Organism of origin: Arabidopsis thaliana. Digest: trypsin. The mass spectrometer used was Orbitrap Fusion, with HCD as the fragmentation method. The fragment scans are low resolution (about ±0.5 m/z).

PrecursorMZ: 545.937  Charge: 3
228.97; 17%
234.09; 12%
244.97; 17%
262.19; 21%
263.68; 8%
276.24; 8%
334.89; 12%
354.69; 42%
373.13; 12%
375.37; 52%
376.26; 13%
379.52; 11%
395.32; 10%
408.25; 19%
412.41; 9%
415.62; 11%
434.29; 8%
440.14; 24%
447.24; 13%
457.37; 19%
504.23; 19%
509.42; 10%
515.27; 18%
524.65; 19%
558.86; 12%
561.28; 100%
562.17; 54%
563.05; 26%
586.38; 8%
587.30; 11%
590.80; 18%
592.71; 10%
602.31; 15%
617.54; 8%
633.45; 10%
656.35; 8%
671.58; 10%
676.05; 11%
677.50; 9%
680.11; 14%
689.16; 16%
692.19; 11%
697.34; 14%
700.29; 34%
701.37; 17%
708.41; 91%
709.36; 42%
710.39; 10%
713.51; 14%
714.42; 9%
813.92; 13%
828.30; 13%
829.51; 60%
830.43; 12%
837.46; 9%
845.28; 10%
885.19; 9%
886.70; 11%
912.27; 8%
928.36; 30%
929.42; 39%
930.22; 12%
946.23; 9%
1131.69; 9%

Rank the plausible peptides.
1) GGENVKDEVFGEISR, probability 99%

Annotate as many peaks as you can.
262.19: y(2)
375.37: y(3)
504.23: y(4)
561.28: y(5)
708.41: y(6)
354.69: y(6)^2+
590.80: y(10)^2+
697.34: y(12)^2+
457.37: b(5)
700.29: b(7)
829.51: b(8)
415.62: b(8)^2+
928.36: b(9)
440.14: b(5)-NH3
376.26: y(3) isotope
701.37: b(7) isotope
709.36: y(6) isotope
830.43: b(8) isotope

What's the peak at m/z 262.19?
That's y(2) at m/z 262.19, in other words the last 2 residues (SR), charge 1+.

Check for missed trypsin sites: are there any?
The missed-cleavage count is 1, with no cut after K6.

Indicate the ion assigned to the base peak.
At m/z 561.28: y(5), corresponding to the last 5 residues (GEISR), charge 1+.